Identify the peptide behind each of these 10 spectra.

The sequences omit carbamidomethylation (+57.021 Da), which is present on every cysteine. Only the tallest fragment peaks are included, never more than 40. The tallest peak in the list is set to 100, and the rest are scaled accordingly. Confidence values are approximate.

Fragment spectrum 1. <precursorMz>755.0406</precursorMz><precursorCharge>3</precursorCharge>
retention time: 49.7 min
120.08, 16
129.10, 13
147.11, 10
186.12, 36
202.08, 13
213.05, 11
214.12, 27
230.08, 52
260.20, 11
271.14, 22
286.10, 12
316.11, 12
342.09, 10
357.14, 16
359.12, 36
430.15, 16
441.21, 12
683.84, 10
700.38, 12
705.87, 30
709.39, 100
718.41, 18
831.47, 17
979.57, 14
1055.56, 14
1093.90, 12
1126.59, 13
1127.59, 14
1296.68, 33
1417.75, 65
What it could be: {"NDEADSTIPGGLDFLTVENKK": "90%"}
Labelled peaks:
120.08  Imm-F
129.10  y1-H2O
147.11  y1
202.08  a2
213.05  b2-NH3
230.08  b2
316.11  int(DEA)
342.09  b3-NH3
359.12  b3
430.15  b4
700.38  y13-H2O^2
709.39  y13^2
718.41  y6
1417.75  y13

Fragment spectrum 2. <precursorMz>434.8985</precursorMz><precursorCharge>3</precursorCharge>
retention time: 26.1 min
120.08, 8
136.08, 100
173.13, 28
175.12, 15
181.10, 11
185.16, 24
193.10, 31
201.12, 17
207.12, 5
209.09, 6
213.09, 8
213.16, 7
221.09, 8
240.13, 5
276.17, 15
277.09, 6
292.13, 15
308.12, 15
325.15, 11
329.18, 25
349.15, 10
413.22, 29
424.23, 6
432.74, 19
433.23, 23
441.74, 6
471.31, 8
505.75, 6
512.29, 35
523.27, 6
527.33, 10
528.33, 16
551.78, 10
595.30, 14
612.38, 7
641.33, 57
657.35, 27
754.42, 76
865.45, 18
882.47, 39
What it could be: {"ISGYQLEVHTR": "99%"}
Labelled peaks:
136.08  Imm-Y
173.13  a2
175.12  y1
193.10  int(GY-CO)
201.12  b2
207.12  y3^2
221.09  int(GY)
240.13  b3-H2O
276.17  y2
292.13  int(YQ)
308.12  int(SGY)
349.15  int(GYQ)
413.22  y3
432.74  y7-H2O^2
433.23  y7-NH3^2
441.74  y7^2
505.75  b9-NH3^2
512.29  y4
523.27  y8^2
551.78  y9^2
595.30  y10^2
754.42  y6
865.45  y7-NH3
882.47  y7

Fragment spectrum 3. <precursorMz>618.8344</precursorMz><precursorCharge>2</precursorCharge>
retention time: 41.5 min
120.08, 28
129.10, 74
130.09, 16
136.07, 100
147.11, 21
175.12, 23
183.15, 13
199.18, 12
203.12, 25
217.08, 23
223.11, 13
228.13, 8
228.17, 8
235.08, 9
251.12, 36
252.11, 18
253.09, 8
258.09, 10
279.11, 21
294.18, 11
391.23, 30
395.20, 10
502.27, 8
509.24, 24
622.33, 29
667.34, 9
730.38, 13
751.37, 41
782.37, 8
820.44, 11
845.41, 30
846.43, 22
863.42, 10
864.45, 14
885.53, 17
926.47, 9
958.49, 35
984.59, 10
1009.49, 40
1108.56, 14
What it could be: {"KVNIDFEPFK": "99%"}
Labelled peaks:
120.08  Imm-F
129.10  y1-H2O
130.09  y1-NH3
147.11  y1
228.17  b2
294.18  y2
391.23  y3
502.27  y4-H2O
667.34  y5
782.37  y6
846.43  b7
1009.49  y8
1108.56  y9

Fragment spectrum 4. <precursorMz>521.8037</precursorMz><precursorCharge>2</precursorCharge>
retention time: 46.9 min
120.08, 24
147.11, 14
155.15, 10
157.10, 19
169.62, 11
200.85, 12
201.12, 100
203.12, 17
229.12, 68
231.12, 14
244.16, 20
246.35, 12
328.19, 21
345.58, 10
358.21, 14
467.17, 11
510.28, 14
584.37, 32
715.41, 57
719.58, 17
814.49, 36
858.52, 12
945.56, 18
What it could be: {"DLVMIINPK": "99%"}
Labelled peaks:
147.11  y1
201.12  a2
203.12  int(VM-CO)
229.12  b2
231.12  int(VM)
244.16  y2
328.19  b3
358.21  y3
584.37  y5
715.41  y6
814.49  y7

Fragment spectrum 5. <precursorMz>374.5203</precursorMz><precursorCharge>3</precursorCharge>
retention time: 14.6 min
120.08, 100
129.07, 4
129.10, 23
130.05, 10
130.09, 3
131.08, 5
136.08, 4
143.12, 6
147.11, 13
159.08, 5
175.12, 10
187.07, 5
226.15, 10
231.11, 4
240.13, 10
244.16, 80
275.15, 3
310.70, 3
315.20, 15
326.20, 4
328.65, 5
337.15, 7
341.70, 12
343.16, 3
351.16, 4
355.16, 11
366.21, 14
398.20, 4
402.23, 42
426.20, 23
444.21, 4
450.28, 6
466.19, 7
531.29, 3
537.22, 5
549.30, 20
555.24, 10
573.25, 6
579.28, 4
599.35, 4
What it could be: {"EKDAEFSAPK": "99%"}
Labelled peaks:
120.08  Imm-F
129.10  y1-H2O
130.09  y1-NH3
131.08  int(SA-CO)
147.11  y1
159.08  int(SA)
187.07  int(DA)
226.15  y2-H2O
240.13  b2-H2O
244.16  y2
275.15  y5^2
315.20  y3
355.16  b3-H2O
402.23  y4
426.20  b4-H2O
444.21  b4
531.29  y5-H2O
549.30  y5
555.24  b5-H2O
573.25  b5

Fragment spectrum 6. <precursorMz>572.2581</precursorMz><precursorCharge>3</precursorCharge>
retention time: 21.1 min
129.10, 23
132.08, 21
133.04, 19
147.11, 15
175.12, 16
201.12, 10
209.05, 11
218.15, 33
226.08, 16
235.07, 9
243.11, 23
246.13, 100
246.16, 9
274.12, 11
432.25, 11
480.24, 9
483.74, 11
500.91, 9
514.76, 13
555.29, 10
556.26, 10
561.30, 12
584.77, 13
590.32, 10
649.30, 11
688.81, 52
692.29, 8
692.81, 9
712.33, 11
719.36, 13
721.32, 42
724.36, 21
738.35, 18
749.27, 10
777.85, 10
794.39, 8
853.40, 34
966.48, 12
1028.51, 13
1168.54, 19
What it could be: {"CLGSESDIEYEKER": "99%"}
Labelled peaks:
133.04  a1
175.12  y1
246.13  a2
274.12  b2
432.25  y3
483.74  y7^2
561.30  y4
584.77  y9^2
649.30  y10^2
692.81  y11^2
721.32  y12^2
724.36  y5
749.27  b7
777.85  y13^2
853.40  y6
966.48  y7
1168.54  y9

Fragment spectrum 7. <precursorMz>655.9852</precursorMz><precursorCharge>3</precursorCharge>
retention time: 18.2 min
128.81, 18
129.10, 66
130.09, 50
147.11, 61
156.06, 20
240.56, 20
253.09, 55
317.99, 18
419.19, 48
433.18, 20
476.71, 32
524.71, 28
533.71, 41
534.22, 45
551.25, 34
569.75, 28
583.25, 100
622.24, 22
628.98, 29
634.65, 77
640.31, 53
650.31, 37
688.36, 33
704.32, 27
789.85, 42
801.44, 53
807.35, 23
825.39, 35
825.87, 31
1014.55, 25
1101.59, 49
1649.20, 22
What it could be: {"HDLM[+15.9949]QSHSNVIENGAAVK": "99%"}
Labelled peaks:
129.10  y1-H2O
130.09  y1-NH3
147.11  y1
253.09  b2
433.18  b7^2
476.71  b8^2
524.71  b9-H2O^2
533.71  b9^2
534.22  b9^2 13C
583.25  b10^2
634.65  precursor-CH4SO^3
650.31  precursor-NH3^3
688.36  y7
704.32  b12^2
789.85  b14^2
801.44  y8
825.39  b15^2
1014.55  y10
1101.59  y11

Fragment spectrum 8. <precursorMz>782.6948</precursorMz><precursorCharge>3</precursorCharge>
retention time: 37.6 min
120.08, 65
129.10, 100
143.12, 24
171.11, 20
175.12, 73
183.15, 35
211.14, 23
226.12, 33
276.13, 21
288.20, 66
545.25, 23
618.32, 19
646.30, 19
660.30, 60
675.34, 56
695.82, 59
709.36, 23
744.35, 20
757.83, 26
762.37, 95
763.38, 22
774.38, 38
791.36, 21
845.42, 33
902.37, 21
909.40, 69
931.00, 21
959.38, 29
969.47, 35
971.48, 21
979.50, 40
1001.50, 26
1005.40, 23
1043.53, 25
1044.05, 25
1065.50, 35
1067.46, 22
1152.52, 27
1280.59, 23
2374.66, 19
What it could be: {"AVSM[+15.9949]DGTLFQQSGVM[+15.9949]SGGSADLR": "99%"}
Labelled peaks:
120.08  Imm-F
143.12  a2
171.11  b2
175.12  y1
276.13  int(FQ)
288.20  y2
618.32  y6
675.34  y7
695.82  y14-H2O^2
762.37  y8
791.36  b8
909.40  y9
1001.50  y11-CH4SO
1065.50  y11
1152.52  y12
1280.59  y13

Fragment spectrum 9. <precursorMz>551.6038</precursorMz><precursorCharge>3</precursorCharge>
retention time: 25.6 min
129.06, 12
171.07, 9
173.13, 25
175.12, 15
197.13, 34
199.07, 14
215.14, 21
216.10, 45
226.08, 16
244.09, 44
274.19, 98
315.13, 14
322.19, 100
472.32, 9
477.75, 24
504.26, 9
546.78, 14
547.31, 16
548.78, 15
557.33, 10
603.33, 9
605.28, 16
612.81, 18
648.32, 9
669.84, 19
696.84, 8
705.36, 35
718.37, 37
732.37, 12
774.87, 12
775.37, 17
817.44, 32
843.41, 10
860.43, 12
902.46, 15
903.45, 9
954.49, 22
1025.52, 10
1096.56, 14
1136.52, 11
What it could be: {"NEANGAAAHVLTDDVR": "99%"}
Labelled peaks:
129.06  int(GA)
175.12  y1
197.13  int(LT-H2O)
215.14  int(LT)
216.10  a2
226.08  b2-H2O
244.09  b2
274.19  y2
315.13  b3
477.75  y8^2
504.26  y9-H2O^2
548.78  y10^2
605.28  y5
612.81  y12^2
669.84  y13^2
696.84  y14-NH3^2
705.36  y14^2
718.37  y6
817.44  y7
954.49  y8
1025.52  y9
1096.56  y10

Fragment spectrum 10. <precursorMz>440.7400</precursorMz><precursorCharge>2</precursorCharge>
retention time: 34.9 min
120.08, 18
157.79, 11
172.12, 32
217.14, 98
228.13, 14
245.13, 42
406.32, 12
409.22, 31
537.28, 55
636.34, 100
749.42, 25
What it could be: {"MLVQFSR": "99%"}
Labelled peaks:
120.08  Imm-F
217.14  a2
228.13  int(VQ)
245.13  b2
409.22  y3
537.28  y4
636.34  y5
749.42  y6

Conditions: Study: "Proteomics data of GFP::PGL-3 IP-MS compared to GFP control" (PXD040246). Species of origin: Caenorhabditis elegans. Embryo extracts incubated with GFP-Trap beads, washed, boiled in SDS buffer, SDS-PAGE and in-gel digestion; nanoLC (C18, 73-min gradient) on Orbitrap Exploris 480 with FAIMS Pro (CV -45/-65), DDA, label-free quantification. The sample: material: embryos; treatment: heat stress (26 °C); extract: GFP-Trap immunoprecipitation. Digestion was done with trypsin. Instrument and fragmentation method: Orbitrap Exploris 480, HCD.